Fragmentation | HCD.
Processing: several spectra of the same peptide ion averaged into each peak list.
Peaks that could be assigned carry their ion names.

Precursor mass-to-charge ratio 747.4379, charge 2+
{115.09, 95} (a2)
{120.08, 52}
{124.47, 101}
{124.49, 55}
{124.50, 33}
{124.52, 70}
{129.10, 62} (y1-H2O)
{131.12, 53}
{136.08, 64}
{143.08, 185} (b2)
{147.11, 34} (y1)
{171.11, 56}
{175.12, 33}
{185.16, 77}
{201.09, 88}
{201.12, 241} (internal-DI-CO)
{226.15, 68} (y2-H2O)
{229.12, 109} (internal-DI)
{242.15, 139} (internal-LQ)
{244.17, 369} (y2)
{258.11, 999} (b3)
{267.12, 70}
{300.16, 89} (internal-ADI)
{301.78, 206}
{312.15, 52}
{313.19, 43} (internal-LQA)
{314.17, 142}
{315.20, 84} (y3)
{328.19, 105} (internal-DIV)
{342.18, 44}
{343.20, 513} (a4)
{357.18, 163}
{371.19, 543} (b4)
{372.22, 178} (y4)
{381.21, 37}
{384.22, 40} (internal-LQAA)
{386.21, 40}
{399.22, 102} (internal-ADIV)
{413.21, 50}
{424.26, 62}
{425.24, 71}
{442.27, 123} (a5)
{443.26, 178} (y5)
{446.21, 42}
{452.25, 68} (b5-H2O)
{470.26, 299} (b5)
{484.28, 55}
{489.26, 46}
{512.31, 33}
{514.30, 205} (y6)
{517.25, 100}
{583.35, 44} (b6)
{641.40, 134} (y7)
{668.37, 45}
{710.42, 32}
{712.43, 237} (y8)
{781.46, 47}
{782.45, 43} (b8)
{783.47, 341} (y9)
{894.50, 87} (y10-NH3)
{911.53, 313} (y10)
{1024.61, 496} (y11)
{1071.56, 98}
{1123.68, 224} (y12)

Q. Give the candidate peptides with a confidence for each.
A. AADIVLQAAI(+14.02)AAGAPK
Estimated probability: 0.99

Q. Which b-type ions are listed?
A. b2, b3, b4, b5, b6 and b8.

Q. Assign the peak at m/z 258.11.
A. The annotation at m/z 258.11 is b3, which stands for the first 3 residues (AAD), charge 1+.